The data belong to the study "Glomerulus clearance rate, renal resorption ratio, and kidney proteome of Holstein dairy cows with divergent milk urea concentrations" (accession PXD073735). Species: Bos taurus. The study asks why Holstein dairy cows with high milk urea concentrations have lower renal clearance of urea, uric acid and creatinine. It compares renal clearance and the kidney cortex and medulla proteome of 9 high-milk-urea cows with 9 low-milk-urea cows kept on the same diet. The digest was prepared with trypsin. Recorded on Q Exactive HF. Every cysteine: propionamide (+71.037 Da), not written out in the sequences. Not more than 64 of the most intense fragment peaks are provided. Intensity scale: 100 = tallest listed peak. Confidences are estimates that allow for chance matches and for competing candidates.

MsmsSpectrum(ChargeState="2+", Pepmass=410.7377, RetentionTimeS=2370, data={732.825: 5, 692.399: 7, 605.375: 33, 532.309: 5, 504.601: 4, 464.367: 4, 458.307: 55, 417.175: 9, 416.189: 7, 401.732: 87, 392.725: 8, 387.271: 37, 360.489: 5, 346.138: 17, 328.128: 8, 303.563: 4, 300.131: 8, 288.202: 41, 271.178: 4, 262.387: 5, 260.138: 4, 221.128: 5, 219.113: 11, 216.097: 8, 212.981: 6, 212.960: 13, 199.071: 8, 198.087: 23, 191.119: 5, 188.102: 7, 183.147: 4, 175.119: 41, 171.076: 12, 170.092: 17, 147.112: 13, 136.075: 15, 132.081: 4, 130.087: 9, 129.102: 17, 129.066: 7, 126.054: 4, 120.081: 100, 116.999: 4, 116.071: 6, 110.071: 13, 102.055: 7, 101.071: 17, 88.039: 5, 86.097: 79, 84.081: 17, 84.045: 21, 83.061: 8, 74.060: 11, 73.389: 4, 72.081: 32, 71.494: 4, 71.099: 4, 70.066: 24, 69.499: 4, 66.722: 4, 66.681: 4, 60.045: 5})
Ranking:
* QSFAVLR: 99%
Modified residues: none; Chemical formula: C37H61N11O10; Monoisotopic mass: 819.4603 Da; Mass error: +0.7 ppm; Bond coverage: 5 of 6; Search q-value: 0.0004; Neutral mass: 819.461 Da; Stretches of unproven order: Q1-S2
Labelled peaks: 60.045 = imm(S), 72.081 = imm(V), 84.045 = imm(Q-NH3), 86.097 = imm(L/I), 101.071 = a1, 120.081 = imm(F), 175.119 = y1, 188.102 = a2, 191.119 = internal FA-CO, 198.087 = b2-H2O, 199.071 = b2-NH3, 216.097 = b2, 219.113 = internal FA, 271.178 = y2-NH3, 288.202 = y2, 346.138 = b3-NH3, 387.271 = y3, 401.732 = precursor-H2O^2, 416.189 = b4-H2O, 417.175 = b4-NH3, 458.307 = y4, 605.375 = y5